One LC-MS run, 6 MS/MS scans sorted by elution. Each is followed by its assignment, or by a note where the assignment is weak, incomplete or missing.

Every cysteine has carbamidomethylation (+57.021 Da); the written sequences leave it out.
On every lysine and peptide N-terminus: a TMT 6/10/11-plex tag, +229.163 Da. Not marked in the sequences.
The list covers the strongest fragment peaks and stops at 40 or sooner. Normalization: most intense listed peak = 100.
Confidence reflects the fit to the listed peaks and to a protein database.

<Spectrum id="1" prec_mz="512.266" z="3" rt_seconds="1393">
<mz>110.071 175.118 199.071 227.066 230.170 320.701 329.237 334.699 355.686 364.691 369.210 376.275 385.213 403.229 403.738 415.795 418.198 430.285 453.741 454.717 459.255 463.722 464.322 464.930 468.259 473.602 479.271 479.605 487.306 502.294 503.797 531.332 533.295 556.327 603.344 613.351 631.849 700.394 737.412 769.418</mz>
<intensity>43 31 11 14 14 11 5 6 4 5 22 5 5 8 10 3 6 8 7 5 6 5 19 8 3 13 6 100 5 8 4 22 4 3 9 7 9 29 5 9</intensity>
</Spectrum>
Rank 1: VTTHS[Phospho]PTVLDR (near certain, 99%)
Chemical formula: C60[13C]4H109N17[15N]O23P
Precursor neutral mass: 1533.776 Da
Fragment assignments:
110.07 → imm(H)
175.12 → y_1
230.17 → intact tag
329.24 → b_1
334.70 → b_4^2+
369.21 → b_5-98^2+
403.23 → y_3
418.20 → b_5^2+
430.29 → b_2
453.74 → y_8-98^2+
468.26 → b_7-98^2+
479.61 → prec-98^3+
502.29 → y_4
531.33 → b_3
603.34 → y_5
631.85 → b_10-98^2+
700.39 → y_6
737.41 → b_5-98
769.42 → y_7-98

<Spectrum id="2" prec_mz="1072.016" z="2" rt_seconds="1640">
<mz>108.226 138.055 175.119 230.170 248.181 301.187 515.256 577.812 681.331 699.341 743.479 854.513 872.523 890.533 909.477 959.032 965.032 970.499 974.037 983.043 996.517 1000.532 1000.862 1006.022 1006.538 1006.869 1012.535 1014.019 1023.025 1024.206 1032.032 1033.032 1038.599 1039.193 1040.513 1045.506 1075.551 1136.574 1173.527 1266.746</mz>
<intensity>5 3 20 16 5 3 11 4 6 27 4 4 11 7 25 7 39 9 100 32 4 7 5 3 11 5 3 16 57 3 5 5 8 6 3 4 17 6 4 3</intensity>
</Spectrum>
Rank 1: S[Phospho]SKEPS[Phospho]PIPSPGADR (toss-up, 50%); or SS[Phospho]KEPS[Phospho]PIPSPGADR (toss-up, 40%)
These differ only in where the modification sits.
Precursor neutral mass: 2142.017 Da
Fragment assignments for the first candidate:
175.12 → y_1
230.17 → intact tag
515.26 → y_5
681.33 → y_7-18
699.34 → y_7
743.48 → b_3-98
872.52 → b_4-98
909.48 → y_9
970.50 → b_4
1023.03 → prec-98^2+
1075.55 → y_11-98
1136.57 → b_6-98
1173.53 → y_11

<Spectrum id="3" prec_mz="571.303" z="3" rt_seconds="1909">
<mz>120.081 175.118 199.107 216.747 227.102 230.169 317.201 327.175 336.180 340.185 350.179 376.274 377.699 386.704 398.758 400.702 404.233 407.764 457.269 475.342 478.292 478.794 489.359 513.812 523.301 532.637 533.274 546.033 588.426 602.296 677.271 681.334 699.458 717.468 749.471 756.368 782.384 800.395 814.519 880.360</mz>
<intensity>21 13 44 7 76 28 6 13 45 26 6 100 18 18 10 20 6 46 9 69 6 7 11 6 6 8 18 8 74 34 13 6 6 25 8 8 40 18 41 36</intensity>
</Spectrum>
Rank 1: SSES[Phospho]PTPELVK (near certain, 99%)
Chemical formula: C66[13C]8H125N14[15N]2O27P
Precursor neutral mass: 1710.887 Da
Fragment assignments:
199.11 → internal PT
227.10 → internal PE
230.17 → intact tag
317.20 → b_1
340.19 → internal PEL
376.27 → y_1
398.76 → y_5-18^2+
404.23 → b_2
407.76 → y_5^2+
475.34 → y_2
533.27 → b_3
588.43 → y_3
602.30 → b_4-98
699.46 → y_4-18
717.47 → y_4
800.40 → b_6-98
814.52 → y_5
880.36 → b_6-18

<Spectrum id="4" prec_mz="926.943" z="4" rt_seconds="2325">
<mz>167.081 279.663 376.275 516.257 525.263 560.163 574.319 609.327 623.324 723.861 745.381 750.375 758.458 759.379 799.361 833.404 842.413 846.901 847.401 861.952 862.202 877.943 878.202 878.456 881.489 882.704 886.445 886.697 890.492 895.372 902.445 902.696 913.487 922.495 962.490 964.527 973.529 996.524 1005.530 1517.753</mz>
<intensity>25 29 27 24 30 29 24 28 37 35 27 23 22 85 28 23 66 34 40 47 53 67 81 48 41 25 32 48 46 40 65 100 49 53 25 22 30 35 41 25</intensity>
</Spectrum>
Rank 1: RGDSYGPSPVSGGAPS[Phospho]PPLM[Oxidation]IEGPGRPPS[Phospho]APVGR (long shot, 35%); or RGDSYGPSPVS[Phospho]GGAPS[Phospho]PPLM[Oxidation]IEGPGRPPSAPVGR (long shot, 10%); or RGDSYGPS[Phospho]PVSGGAPS[Phospho]PPLM[Oxidation]IEGPGRPPSAPVGR (long shot, 10%)
These differ only in where the modification sits.
Precursor neutral mass: 3703.743 Da
Fragment assignments for the first candidate:
279.66 → b_3^2+
516.26 → b_8-18^2+
525.26 → b_8^2+
623.32 → b_10^2+
723.86 → b_13^2+
750.38 → b_14-18^2+
759.38 → b_14^2+
842.41 → b_16-98^2+
902.45 → prec-98^4+
902.70 → prec-98^4+ isotope
913.49 → y_18-98^2+
962.49 → b_7
1517.75 → b_14

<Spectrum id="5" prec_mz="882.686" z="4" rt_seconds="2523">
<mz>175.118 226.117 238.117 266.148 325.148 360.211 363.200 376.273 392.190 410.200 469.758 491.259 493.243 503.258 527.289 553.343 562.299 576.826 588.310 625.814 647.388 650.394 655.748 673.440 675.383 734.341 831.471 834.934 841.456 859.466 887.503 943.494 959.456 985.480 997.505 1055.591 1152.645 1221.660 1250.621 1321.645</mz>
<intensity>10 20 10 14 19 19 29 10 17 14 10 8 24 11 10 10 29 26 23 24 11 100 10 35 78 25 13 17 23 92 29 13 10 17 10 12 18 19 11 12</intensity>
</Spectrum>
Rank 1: ASSSLPSPPPAPQPGPSAPS[Phospho]GTPPAPAS[Phospho]PPPIAR (long shot, 30%); or ASSSLPSPPPAPQPGPS[Phospho]APSGTPPAPAS[Phospho]PPPIAR (long shot, 30%); or ASSSLPSPPPAPQPGPSAPSGT[Phospho]PPAPAS[Phospho]PPPIAR (long shot, 30%)
These differ only in where the modification sits.
Precursor neutral mass: 3526.715 Da
Fragment assignments for the first candidate:
175.12 → y_1
226.12 → internal PQ
266.15 → internal PPA
360.21 → y_7-98^2+
363.20 → internal PPPA
410.20 → internal PGPSA
491.26 → internal PPAPQ
493.24 → y_9^2+
553.34 → y_5
562.30 → b_4
576.83 → y_12-98^2+
588.31 → internal PPPAPQ
625.81 → y_12^2+
647.39 → a_5
650.39 → y_6
675.38 → b_5
831.47 → a_7
841.46 → b_7-18
859.47 → b_7
887.50 → y_9-98
985.48 → y_9
1055.59 → y_11-98
1152.65 → y_12-98
1221.66 → b_11
1250.62 → y_12

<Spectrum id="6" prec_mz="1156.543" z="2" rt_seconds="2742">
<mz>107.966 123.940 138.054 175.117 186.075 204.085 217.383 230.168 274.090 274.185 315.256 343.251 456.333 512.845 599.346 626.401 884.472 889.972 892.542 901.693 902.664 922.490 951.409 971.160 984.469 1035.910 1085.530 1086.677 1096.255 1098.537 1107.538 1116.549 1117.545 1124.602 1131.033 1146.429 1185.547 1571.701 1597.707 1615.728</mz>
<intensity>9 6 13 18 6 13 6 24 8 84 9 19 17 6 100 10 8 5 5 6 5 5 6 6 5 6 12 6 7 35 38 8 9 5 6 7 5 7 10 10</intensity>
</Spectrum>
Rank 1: LLTS[Phospho]TDEDEDVADPIDVR (toss-up, 50%); or LLTST[Phospho]DEDEDVADPIDVR (long shot, 20%); or LLT[Phospho]STDEDEDVADPIDVR (long shot, 15%)
These differ only in where the modification sits.
Precursor neutral mass: 2311.071 Da
Fragment assignments for the first candidate:
175.12 → y_1
230.17 → intact tag
274.19 → y_2
315.26 → a_1
343.25 → b_1
456.33 → b_2
599.35 → y_5
626.40 → b_4-98
884.47 → y_8
1107.54 → prec-98^2+
1615.73 → b_13-98

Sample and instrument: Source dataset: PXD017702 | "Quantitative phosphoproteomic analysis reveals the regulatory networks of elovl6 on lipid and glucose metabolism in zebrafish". The sample is from Danio rerio. The study asks how loss of the fatty acid elongase elovl6 rewires lipid and glucose metabolism in zebrafish liver. Livers of wild-type and elovl6 knockout fish (three fish pooled per sample, three samples per genotype) were analysed by transcriptomics, TMT proteomics and TMT phosphoproteomics. These runs are high-pH fractions of one TMT-labelled, phosphopeptide-enriched pool holding both genotypes. Conditions of this sample: material: liver; extract: IMAC phosphopeptide enrichment; tmt mix: wild type and elovl6 knockout livers. Enzyme used for proteolysis: trypsin. Run on Q Exactive Plus, fragmented with HCD.